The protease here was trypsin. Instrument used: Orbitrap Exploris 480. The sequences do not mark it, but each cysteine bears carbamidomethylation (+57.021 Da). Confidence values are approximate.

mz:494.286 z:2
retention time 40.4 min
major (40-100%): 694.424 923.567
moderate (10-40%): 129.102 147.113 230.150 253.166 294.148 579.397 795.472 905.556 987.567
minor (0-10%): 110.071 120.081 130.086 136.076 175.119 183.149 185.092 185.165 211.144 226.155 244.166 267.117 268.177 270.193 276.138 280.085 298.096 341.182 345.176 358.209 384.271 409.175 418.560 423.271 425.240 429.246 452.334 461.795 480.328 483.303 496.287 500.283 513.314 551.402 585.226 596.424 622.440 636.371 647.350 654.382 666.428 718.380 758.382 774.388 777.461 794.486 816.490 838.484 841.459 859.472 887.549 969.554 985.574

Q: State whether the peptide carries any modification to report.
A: Yes. Mods: oxidation on M7.

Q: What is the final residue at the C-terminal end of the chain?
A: That is lysine (K).

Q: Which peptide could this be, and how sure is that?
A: LRPIVDM[+15.9949]K
Est. probability: 99%

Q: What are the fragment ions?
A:
694.424 b6
987.567 precursor
129.102 y1-H2O
230.150 y2-CH4SO
294.148 y2
253.166 b2-NH3
147.113 y1
579.397 b5
654.382 y6-CH4SO
777.461 b7-CH4SO
551.402 a5
270.193 b2
130.086 y1-NH3
841.459 b7
718.380 y6
480.328 b4
425.240 int PIVD
345.176 y3-CH4SO
452.334 a4
409.175 y3
666.428 a6
276.138 y2-H2O

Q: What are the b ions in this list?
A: b2, b4, b5, b6 and b7.

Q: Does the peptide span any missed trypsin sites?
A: No missed sites.